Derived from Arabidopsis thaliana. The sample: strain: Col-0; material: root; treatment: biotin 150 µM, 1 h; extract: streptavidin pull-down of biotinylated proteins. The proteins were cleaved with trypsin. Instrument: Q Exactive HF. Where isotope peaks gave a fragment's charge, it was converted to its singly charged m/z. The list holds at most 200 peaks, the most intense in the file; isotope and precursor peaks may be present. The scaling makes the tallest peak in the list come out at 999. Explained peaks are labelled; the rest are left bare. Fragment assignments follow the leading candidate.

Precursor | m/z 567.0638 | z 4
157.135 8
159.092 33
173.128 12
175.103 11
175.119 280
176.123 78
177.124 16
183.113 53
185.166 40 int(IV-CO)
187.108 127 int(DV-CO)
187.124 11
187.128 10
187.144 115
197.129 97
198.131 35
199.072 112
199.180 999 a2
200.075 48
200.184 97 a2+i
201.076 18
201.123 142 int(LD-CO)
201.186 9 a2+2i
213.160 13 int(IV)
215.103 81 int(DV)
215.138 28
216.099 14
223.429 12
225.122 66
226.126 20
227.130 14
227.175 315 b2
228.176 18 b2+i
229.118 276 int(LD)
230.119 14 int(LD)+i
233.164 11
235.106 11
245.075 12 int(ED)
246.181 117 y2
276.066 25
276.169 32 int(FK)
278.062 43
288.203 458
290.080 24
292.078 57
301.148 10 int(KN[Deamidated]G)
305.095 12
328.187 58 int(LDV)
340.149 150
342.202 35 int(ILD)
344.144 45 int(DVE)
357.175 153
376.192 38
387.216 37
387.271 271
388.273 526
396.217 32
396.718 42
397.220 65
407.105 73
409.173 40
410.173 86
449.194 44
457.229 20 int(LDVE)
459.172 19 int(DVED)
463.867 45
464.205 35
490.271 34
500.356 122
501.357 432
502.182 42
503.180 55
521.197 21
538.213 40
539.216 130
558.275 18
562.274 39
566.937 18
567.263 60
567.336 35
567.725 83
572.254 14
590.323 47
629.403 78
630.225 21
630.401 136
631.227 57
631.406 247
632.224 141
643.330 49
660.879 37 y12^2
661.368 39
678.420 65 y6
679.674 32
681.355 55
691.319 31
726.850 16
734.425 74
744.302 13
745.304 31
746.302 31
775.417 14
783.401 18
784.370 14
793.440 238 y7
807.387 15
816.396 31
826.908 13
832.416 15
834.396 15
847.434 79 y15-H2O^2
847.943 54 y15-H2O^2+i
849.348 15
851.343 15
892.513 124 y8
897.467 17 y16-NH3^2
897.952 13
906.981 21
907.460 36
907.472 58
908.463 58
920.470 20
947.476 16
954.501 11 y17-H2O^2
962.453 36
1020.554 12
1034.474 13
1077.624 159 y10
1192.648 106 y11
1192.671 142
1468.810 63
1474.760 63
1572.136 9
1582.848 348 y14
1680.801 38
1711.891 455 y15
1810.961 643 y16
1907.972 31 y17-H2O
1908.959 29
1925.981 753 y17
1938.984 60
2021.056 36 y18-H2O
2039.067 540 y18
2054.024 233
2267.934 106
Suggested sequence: LILDVEDFKN[Deamidated]GKVDTAFIVK, 0.98
Modifications: deamidation on N10; Molecular formula: C105H169N23O32; Calculated mass: 2264.2304 Da; Precursor error: -1.9 ppm; Bond coverage: 12 of 19; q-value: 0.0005; Residues whose order the peaks leave open: D7-F8, G11-K12, T15-I18, V19-K20